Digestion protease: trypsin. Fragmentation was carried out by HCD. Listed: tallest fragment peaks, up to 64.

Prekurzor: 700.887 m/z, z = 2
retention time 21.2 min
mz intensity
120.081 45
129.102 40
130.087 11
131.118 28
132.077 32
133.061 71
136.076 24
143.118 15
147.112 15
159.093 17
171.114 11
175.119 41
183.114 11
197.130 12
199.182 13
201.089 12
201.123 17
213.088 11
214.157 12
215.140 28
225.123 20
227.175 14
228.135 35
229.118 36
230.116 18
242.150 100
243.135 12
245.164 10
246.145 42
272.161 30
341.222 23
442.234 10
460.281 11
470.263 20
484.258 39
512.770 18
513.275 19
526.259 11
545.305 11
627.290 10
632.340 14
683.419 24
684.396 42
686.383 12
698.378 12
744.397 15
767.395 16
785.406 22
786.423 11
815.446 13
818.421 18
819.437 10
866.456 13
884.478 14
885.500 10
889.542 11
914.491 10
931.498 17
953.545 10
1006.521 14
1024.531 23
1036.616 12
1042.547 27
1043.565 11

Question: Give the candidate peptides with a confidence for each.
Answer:
* LQVELDSVTGLLN (very strong, 99%)

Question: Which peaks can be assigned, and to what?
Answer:
133.061	y1
214.157	a2
225.123	b2-NH3
228.135	y2-H2O
229.118	y2-NH3
242.150	b2
246.145	y2
272.161	internal TGL
341.222	b3
470.263	b4
686.383	y7-NH3
698.378	b6
767.395	b7-H2O
785.406	b7
818.421	y8
866.456	b8-H2O
884.478	b8
914.491	y9-NH3
931.498	y9
1024.531	b10-H2O
1042.547	b10

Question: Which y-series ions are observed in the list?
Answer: y1, y2, y8 and y9.

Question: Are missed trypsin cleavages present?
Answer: Count: 0.